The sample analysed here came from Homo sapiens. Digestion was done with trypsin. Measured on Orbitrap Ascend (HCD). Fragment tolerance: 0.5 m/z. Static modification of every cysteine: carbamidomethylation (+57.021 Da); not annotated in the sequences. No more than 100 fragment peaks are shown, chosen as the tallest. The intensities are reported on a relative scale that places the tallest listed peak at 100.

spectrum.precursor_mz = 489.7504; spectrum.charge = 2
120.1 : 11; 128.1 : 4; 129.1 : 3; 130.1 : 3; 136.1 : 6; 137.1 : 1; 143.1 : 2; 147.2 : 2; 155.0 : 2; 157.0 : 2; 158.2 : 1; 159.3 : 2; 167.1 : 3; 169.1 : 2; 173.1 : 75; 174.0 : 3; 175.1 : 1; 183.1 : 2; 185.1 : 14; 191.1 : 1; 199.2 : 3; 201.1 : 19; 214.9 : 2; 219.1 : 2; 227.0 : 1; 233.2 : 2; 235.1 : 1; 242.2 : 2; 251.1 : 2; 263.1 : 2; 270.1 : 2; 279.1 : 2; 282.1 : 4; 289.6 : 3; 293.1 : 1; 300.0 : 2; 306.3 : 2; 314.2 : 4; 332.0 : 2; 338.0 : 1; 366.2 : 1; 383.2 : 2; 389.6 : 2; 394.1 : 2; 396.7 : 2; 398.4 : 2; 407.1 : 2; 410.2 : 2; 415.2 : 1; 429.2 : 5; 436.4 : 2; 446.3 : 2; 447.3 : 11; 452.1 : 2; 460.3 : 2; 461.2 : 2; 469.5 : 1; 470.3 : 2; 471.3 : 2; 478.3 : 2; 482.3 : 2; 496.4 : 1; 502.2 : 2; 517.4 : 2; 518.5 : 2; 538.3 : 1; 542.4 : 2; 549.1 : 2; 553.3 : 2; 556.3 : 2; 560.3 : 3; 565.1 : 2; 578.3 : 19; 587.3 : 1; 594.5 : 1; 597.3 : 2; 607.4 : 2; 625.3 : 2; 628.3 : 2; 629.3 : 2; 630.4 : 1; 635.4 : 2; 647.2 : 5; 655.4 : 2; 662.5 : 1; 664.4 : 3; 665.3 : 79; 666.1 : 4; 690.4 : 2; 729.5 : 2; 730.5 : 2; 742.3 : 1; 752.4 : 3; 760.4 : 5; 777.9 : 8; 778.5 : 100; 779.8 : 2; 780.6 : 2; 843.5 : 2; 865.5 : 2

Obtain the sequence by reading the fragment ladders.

Precursor at m/z 489.7504 and 2+, hence neutral mass 977.486 Da.

From the C-terminus, the y series, with water plus one proton (19.018) as its origin:
y? 185.1: +166.1 = a stretch that the mass alone does not identify
y? 300.0: +114.9 = D
y? 447.3: +147.3 = F
y? 578.3: +131.0 = M
y? 665.3: +87.0 = S
y? 778.5: +113.2 = L/I
How far from the last y ion to MH+? 200.0 = a mass that would fit A + E, or L/I + S, or T + V

b series, N-terminal end first, starting from the mass of a proton (1.007):
b2 201.1: +200.1 = a mass that would fit A + E, or L/I + S, or T + V
b3 314.2: +113.1 = L/I

So far the sequence reads [gap 200.1]LSMFD[gap 166.1], with masses in place of the unread parts. L is written for L/I.

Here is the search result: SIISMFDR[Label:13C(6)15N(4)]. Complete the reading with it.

SI accounts for the 200.1 gap (calc. 200.116).
R[Label:13C(6)15N(4)] accounts for the 166.1 gap (calc. 166.109).
Its calculated mass is 977.488 Da, and the precursor gives 977.486.

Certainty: high, 99%
Peaks accounted for: {"y1": 185.1, "y2": 300.0, "y3": 447.3, "y4": 578.3, "y5": 665.3, "y6": 778.5, "b2": 201.1, "b3": 314.2, "y1-H2O": 167.1, "y2-H2O": 282.1, "y3-H2O": 429.2, "y4-H2O": 560.3, "y5-H2O": 647.2, "y6-H2O": 760.4, "a2": 173.1, "imm. F": 120.1}